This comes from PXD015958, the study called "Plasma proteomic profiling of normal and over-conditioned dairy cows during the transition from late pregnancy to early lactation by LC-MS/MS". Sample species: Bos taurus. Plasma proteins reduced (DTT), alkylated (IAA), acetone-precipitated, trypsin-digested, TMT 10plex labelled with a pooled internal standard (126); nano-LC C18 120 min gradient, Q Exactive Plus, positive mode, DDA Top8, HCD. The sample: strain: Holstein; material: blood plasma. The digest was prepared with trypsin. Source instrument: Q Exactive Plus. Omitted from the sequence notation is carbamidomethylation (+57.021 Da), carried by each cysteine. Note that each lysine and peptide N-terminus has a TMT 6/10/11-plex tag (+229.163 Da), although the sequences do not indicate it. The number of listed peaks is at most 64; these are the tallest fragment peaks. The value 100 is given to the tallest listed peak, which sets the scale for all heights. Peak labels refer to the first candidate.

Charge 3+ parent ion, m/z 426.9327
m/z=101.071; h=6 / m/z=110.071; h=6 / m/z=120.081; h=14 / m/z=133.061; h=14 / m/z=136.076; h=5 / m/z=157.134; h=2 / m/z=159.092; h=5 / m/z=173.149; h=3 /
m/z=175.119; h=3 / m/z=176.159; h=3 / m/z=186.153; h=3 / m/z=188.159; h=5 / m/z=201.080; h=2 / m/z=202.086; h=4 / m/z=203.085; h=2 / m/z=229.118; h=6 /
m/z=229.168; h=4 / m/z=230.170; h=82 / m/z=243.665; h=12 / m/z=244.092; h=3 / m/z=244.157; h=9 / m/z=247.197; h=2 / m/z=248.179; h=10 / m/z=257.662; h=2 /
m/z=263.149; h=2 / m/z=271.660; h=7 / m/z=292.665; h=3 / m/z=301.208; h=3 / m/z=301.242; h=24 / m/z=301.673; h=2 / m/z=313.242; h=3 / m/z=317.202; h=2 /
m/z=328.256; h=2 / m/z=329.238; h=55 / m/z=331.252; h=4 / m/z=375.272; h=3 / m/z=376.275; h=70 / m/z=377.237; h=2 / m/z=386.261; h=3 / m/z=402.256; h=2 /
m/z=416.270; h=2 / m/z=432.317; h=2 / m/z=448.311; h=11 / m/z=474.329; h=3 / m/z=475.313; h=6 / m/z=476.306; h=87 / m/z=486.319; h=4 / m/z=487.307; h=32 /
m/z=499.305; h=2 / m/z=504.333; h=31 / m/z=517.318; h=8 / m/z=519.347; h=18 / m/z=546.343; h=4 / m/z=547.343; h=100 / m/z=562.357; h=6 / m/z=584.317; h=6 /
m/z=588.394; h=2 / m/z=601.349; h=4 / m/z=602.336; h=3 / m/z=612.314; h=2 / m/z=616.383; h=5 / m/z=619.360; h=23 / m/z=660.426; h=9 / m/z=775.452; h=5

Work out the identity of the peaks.
376.275 y1 +K | 504.333 y2 +Q | 619.360 y3 +D | 329.238 b1 +V | 476.306 b2 +F | 547.343 b3 +A | 660.426 b4 +L | 775.452 b5 +D | 486.319 y2-18 | 487.307 y2-17 | 244.157 y2-17(2+) | 601.349 y3-18 | 602.336 y3-17 | 301.673 y3-17(2+) | 301.242 a1 | 448.311 a2 | 519.347 a3 | 229.118 int. LD | 244.092 int. DQ | 101.071 imm. Q | 120.081 imm. F | 230.170 tag ion

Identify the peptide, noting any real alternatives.
VFALDQK, probability 99%

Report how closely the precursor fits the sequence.
By calculation the m/z is 426.9322, which means an error of +1.1 ppm.